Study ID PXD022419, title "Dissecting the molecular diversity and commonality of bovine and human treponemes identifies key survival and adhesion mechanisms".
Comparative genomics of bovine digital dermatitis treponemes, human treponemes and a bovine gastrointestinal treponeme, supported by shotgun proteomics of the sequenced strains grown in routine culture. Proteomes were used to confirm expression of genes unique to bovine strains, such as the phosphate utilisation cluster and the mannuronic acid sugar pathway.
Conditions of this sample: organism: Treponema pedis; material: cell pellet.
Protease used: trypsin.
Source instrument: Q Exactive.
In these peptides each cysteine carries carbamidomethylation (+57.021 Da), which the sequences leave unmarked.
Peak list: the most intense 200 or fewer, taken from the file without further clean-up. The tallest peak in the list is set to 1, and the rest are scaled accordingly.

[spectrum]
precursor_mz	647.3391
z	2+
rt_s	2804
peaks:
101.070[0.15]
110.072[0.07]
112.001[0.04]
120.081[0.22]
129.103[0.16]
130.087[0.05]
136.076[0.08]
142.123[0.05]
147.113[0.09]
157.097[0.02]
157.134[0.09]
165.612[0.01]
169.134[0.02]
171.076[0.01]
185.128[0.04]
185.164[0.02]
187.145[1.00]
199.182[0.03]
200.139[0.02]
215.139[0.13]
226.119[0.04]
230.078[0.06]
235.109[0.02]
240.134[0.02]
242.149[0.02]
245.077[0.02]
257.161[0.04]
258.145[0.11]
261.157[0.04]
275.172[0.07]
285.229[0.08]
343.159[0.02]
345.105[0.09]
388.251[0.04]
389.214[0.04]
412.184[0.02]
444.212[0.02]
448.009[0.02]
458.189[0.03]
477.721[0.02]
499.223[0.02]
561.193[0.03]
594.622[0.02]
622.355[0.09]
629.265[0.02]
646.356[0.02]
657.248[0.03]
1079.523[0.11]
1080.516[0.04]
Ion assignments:
147.113 → y1 +K
275.172 → y2 +Q
388.251 → y3 +I
622.355 → y5 +SF
1079.523 → y9
215.139 → b2 +TI
444.212 → b4 +DN
129.103 → y1-H2O
130.087 → y1-NH3
257.161 → y2-H2O
258.145 → y2-NH3
187.145 → a2
230.078 → int(DN)
235.109 → int(SF)
242.149 → int(IQ)
343.159 → int(IDN)
345.105 → int(DND)
458.189 → int(IDND)
101.070 → imm(Q)
120.081 → imm(F)
Potential peptides: {"TIDNDLSFIQK": "99%"}
Mods: none
Formula: C57H92N14O20
Calculated monoisotopic mass: 1292.6612 Da
Precursor error: +1.9 ppm
Bonds covered: 6 of 10
Protein match: ATP-dependent 6-phosphofructokinase (pfk, S6A5C1)
Measured neutral mass: 1292.664 Da
Residues whose order the peaks leave open: T1-I2, D3-N4, D5-L6, S7-F8